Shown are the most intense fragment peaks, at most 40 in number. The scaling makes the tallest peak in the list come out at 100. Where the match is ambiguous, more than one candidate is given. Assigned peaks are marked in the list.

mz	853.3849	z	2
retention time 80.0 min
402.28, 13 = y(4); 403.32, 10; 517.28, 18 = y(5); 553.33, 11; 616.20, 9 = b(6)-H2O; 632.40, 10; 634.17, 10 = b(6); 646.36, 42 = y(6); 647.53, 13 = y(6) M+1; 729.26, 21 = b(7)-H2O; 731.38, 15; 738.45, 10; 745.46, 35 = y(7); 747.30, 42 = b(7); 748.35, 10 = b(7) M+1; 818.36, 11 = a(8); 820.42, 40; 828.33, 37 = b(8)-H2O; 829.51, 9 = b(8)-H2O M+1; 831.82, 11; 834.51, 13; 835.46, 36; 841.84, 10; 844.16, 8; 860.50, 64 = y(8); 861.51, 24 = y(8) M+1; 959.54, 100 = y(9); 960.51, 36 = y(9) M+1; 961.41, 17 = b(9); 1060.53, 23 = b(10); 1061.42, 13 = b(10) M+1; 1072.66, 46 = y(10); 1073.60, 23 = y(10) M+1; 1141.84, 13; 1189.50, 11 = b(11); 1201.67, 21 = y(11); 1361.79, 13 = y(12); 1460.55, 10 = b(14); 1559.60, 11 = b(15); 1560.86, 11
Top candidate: DGGDC(+57.02)ELVDVEDGVVK, probability 99%
Theoretical neutral mass: 1704.7512 Da
Mass error: +2.3 ppm
Matched intensity: 77%
Backbone bonds with an ion: 11 of 15
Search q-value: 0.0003
Source protein: Fe-S cluster biogenesis protein NfuA (HNR31_002420, A0A7V9Z7S3)
Residues: 24-39
Order taken from the database: D1-D4, G13-V14

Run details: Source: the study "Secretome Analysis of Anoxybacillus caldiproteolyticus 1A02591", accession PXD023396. Sample organism: Thermaerobacillus caldiproteolyticus. Conditions of this sample: strain: 1A02591; material: culture supernatant (secretome); medium: casein medium (0.3% casein, 0.2% yeast extract, artificial seawater, pH 7.5); time: 12 h growth at 55°C; extract: TCA/acetone precipitated proteins, trypsin digest; genome: JAEILW000000000. Proteins were subjected to digestion with trypsin. The mass spectrometer used was LTQ Orbitrap Elite, with CID as the fragmentation method. Low-resolution MS/MS; allow 0.5 m/z on fragment masses.